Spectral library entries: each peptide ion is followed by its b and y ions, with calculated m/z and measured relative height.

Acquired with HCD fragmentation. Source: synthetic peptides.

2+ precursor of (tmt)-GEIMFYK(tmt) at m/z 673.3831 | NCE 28
• 287.192 → 23 (b1)
• 376.276 → 66 (y1)
• 416.234 → 100 (b2)
• 529.318 → 70 (b3)
• 539.339 → 55 (y2)
• 660.359 → 81 (b4)
• 686.407 → 67 (y3)
• 807.427 → 46 (b5)
• 817.448 → 57 (y4)
• 930.532 → 37 (y5)
• 970.491 → 27 (b6)
• 1059.575 → 11 (y6)

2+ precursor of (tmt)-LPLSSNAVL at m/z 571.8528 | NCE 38
• 132.102 → 11 (y1)
• 231.170 → 26 (y2)
• 343.254 → 82 (b1)
• 416.250 → 5 (y4)
• 440.307 → 8 (b2)
• 553.391 → 100 (b3)
• 640.423 → 61 (b4)
• 727.455 → 60 (b5)
• 841.498 → 95 (b6)
• 912.535 → 86 (b7)

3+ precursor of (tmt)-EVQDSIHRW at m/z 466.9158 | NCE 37
• 205.097 → 9 (y1)
• 249.632 → 26 (y3(2+))
• 306.174 → 3 (y4(2+))
• 359.213 → 100 (b1)
• 361.198 → 31 (y2)
• 458.281 → 86 (b2)
• 498.257 → 98 (y3)
• 586.340 → 28 (b3)
• 611.341 → 31 (y4)
• 698.373 → 32 (y5)
• 701.367 → 76 (b4)
• 788.399 → 25 (b5)
• 813.400 → 25 (y6)
• 941.459 → 4 (y7)

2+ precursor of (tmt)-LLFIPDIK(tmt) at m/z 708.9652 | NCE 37
• 343.254 → 83 (b1)
• 407.765 → 3 (y5(2+))
• 456.338 → 89 (b2)
• 481.300 → 2 (y6(2+))
• 489.360 → 27 (y2)
• 603.407 → 70 (b3)
• 701.440 → 7 (y4)
• 814.524 → 100 (y5)
• 928.570 → 8 (b6)
• 961.592 → 37 (y6)
• 1074.676 → 29 (y7)

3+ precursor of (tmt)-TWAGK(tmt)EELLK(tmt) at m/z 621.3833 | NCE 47
• 331.218 → 100 (b1)
• 376.276 → 97 (y1)
• 489.360 → 36 (y2)
• 501.810 → 7 (b5(2+))
• 517.297 → 40 (b2)
• 566.332 → 10 (b6(2+))
• 588.334 → 26 (b3)
• 602.444 → 22 (y3)
• 630.853 → 23 (b7(2+))
• 637.908 → 6 (y7(2+))
• 645.356 → 18 (b4)
• 687.395 → 5 (b8(2+))
• 731.486 → 13 (y4)
• 766.466 → 5 (y9(2+))
• 860.529 → 13 (y5)

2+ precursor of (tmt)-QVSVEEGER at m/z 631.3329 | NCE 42
• 175.119 → 100 (y1)
• 304.162 → 5 (y2)
• 358.229 → 87 (b1)
• 361.183 → 68 (y3)
• 457.297 → 36 (b2)
• 490.226 → 40 (y4)
• 544.329 → 51 (b3)
• 619.268 → 6 (y5)
• 643.398 → 33 (b4)
• 772.440 → 37 (b5)
• 805.369 → 23 (y7)
• 901.483 → 15 (b6)
• 904.437 → 25 (y8)
• 958.504 → 9 (b7)
• 1087.547 → 11 (b8)

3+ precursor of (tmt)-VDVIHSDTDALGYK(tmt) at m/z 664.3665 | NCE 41
• 329.239 → 8 (b1)
• 376.276 → 45 (y1)
• 397.242 → 21 (b5(2+))
• 440.758 → 11 (b6(2+))
• 444.266 → 75 (b2)
• 498.272 → 23 (b7(2+))
• 498.782 → 10 (y7(2+))
• 539.339 → 19 (y2)
• 543.334 → 84 (b3)
• 548.795 → 3 (b8(2+))
• 596.361 → 69 (y3)
• 606.309 → 39 (b9(2+))
• 641.827 → 6 (b10(2+))
• 656.418 → 100 (b4)
• 709.445 → 21 (y4)
• 780.482 → 14 (y5)
• 793.477 → 7 (b5)
• 880.509 → 1 (b6)
• 895.509 → 5 (y6)
• 996.556 → 5 (y7)
• 1111.583 → 2 (y8)
• 1198.615 → 3 (y9)